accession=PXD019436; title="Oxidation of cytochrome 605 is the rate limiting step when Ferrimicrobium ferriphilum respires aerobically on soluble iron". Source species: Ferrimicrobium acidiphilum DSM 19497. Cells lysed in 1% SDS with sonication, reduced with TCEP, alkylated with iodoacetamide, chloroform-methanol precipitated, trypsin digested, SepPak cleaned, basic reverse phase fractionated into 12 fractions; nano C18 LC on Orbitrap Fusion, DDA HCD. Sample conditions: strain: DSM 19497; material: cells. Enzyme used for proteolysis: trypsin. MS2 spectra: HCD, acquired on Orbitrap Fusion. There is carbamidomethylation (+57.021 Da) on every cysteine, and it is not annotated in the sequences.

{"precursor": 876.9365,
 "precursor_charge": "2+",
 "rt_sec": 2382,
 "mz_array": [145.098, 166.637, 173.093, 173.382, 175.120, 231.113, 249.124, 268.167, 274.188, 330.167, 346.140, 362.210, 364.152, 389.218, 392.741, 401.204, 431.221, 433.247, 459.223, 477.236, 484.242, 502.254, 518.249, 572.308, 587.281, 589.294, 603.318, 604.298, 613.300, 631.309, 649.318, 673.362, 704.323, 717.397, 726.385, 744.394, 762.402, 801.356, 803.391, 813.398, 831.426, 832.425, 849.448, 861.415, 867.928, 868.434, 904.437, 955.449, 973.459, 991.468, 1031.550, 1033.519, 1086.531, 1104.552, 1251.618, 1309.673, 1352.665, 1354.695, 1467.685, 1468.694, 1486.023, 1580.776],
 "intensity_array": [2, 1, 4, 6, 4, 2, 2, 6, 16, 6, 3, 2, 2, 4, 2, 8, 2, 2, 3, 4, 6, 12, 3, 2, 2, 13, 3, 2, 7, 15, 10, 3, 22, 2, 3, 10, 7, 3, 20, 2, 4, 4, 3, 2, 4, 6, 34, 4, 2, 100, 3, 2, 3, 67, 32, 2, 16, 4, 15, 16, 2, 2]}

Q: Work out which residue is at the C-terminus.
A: That is arginine (R).

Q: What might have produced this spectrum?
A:
- ATLDTFLSTVDAEDVR, 99%

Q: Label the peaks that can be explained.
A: a2 145.098; b2 173.093; y1 175.120; int(TF-H2O) 231.113; int(TF) 249.124; b3-H2O 268.167; y2 274.188; int(TLD) 330.167; int(DTF-H2O) 346.140; int(TFL) 362.210; int(DTF) 364.152; y3 389.218; b4 401.204; int(LDTF) 477.236; b5-H2O 484.242; b5 502.254; y4 518.249; y5 589.294; b6-H2O 631.309; b6 649.318; y6 704.323; b7-H2O 744.394; b7 762.402; y7 803.391; b8-H2O 831.426; y15-H2O++ 832.425; b8 849.448; precursor-H2O++ 867.928; precursor-NH3++ 868.434; y8 904.437; y9-H2O 973.459; y9 991.468; b10-H2O 1031.550; y10-H2O 1086.531; y10 1104.552; y11 1251.618; y12 1352.665; y13 1467.685; y13 iso1 1468.694; y14 1580.776

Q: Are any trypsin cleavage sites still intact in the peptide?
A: Zero.

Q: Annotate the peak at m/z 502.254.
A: m/z 502.254 is assigned as b5, that is, the first 5 residues (ATLDT), charge 1+.

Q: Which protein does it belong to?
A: Undecaprenyl-phosphate mannosyltransferase (FEAC_03130, A0A0D8FXR4), residues 21 to 36.